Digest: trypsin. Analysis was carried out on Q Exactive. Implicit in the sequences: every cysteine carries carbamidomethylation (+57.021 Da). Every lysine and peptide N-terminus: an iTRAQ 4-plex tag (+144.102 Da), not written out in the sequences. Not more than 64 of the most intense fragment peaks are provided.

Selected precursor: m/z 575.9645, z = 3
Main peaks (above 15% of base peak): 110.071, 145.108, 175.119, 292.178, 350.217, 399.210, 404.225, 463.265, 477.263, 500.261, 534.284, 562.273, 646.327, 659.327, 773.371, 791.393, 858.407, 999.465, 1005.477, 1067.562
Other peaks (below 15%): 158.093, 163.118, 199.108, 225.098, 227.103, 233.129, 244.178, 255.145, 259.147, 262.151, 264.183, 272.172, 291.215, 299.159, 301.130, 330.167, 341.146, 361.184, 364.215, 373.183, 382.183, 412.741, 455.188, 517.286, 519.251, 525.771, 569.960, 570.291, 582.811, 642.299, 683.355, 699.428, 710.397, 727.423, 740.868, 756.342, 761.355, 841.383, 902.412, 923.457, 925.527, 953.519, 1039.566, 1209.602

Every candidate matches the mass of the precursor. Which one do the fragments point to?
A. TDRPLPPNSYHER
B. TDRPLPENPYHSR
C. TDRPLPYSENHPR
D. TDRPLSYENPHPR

Chosen: B (TDRPLPENPYHSR). Count the b and y ions that match: 12 for A, 23 for B, 14 for C and 12 for D.

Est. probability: 0.99
Matched peaks: y1 +R (175.119), y2 +S (262.151), y3 +H (399.210), y4 +Y (562.273), y5 +P (659.327), y5 2+ (330.167), y6 +N (773.371), y7 +E (902.412), y8 +P (999.465), y10 +PL (1209.602), y11 2+ +R (683.355), y12 2+ +D (740.868), b2 +TD (361.184), b3 +R (517.286), b3 2+ (259.147), b5 +PL (727.423), b5 2+ (364.215), b6 2+ +P (412.741), b7 +E (953.519), b7 2+ (477.263), b8 +N (1067.562), b8 2+ (534.284), b9 2+ +P (582.811), y1-NH3 (158.093), y3-NH3 (382.183), y5-NH3 (642.299), y6-NH3 (756.342), b3-NH3 (500.261), b4-NH3 2+ (299.159), b5-NH3 (710.397), b6-NH3 2+ (404.225), b8-NH3 2+ (525.771), a5 (699.428), a7 (925.527), a8 (1039.566), p-H2O 3+ (569.960), p-NH3 3+ (570.291), PE-CO internal (199.108), HS internal (225.098), PE internal (227.103), YH internal (301.130), PEN internal (341.146), immonium H (110.071), cleaved tag (145.108)